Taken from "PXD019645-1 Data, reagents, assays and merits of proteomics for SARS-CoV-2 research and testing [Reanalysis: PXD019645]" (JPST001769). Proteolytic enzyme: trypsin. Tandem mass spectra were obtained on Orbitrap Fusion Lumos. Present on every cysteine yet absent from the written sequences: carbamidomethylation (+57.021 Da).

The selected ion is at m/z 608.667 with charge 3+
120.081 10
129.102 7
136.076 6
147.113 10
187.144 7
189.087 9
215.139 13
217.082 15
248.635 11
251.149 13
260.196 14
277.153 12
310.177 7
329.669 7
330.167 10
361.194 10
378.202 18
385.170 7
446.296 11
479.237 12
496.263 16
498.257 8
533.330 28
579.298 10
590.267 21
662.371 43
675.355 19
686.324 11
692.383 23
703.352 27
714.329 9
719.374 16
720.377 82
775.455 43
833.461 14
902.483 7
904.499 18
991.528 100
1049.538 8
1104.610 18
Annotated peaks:
ion	m/z
y1 +K	147.113
y2 +I	260.196
y4 +SV	446.296
y5 +S	533.330
y6 +E	662.371
y7 +L	775.455
y8 +E	904.499
y9 +S	991.528
y9^2+	496.263
y10 +I	1104.610
b2 +LH	251.149
b4 +NN	479.237
b6 +QL	720.377
b7 +I	833.461
b9 +SE	1049.538
y1-18	129.102
y4-17^2+	215.139
b5-17	590.267
b6-17	703.352
b8-18	902.483
a6	692.383
int SE-28	189.087
int SE	217.082
int ISE	330.167
Proposed sequence: LHNNQLISELESSVIK
Match confidence: 99%
Molecular formula: C79H134N22O27 | Backbone bonds with an ion: 11 of 15 | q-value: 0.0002 | Order not shown by the fragments: L1-H2, Q5-L6, S13-V14